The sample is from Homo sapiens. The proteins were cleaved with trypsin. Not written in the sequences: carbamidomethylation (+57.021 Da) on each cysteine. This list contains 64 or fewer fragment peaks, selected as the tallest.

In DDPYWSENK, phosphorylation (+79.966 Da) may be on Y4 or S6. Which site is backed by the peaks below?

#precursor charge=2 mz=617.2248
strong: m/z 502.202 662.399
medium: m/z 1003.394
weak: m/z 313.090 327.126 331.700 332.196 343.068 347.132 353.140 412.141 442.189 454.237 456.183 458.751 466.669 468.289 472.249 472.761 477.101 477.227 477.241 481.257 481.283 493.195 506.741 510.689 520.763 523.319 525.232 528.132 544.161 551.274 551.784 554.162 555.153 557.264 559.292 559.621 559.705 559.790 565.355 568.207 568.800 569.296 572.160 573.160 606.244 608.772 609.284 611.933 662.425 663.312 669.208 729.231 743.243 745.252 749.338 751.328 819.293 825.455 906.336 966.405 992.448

For y4+ at 477.227 and y5+ at 663.312, Y4 gives a match and placement on S6 gives none. The residue carrying it is Y4: DDPY[+79.9663]WSENK.

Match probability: 0.99
Identified fragments:
502.202,y7++
1003.394,y7+
906.336,y6+
477.227,y4+
743.243,internal PY[+79.9663]WSE
663.312,y5+
493.195,y7-H2O++
559.705,y8++